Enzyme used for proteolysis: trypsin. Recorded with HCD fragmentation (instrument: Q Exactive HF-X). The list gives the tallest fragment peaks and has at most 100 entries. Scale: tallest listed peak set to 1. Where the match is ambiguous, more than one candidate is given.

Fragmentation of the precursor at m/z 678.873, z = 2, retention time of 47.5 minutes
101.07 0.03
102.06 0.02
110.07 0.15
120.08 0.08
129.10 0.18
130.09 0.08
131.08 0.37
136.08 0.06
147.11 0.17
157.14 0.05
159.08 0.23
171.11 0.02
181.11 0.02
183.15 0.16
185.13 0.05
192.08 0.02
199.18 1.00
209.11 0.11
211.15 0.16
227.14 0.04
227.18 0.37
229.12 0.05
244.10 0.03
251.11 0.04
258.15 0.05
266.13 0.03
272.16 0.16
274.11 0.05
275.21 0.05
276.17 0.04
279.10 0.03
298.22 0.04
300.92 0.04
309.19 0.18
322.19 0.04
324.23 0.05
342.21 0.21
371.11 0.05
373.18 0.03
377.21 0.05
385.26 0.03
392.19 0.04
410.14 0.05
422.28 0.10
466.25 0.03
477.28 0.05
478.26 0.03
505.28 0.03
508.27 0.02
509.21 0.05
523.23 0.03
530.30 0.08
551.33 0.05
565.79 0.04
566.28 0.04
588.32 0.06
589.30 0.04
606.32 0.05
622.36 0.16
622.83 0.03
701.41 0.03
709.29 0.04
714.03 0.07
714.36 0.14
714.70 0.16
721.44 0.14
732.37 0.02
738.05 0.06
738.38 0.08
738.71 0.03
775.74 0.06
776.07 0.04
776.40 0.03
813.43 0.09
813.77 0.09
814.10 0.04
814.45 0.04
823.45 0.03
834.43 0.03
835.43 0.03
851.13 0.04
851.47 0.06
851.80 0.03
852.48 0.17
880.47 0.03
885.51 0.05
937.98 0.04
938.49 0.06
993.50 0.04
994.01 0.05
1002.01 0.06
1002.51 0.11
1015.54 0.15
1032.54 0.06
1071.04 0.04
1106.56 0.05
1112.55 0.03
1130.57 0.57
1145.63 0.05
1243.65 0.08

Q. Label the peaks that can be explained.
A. E immonium at 102.06, F immonium at 120.08, y1-H2O+ at 129.10, y1-NH3+ at 130.09, Y immonium at 136.08, y1+ at 147.11, a2+ at 199.18, b2+ at 227.18, y2+ at 275.21, b3+ at 342.21, internal-IDY at 392.19, internal-DYM at 410.14, y3+ at 422.28, a4+ at 477.28, b4+ at 505.28, y8++ at 508.27, internal-DYMV at 509.21, internal-IDYM at 523.23, y4+ at 551.33, y9++ at 565.79, y5+ at 622.36, y6+ at 721.44, y7+ at 852.48, y8+ at 1015.54, y9-H2O+ at 1112.55, y9+ at 1130.57, y10+ at 1243.65

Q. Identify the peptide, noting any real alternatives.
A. IIDYMVAEFKK [99%]
Probably co-isolated: SALLIAHQDDINRVQAQLDQTTEK, charge 4, m/z 677.62; its peaks: b2+ at 159.08, b3+ at 272.16, y3+ at 377.21, y4+ at 478.26, y5+ at 606.32, y7+ at 834.43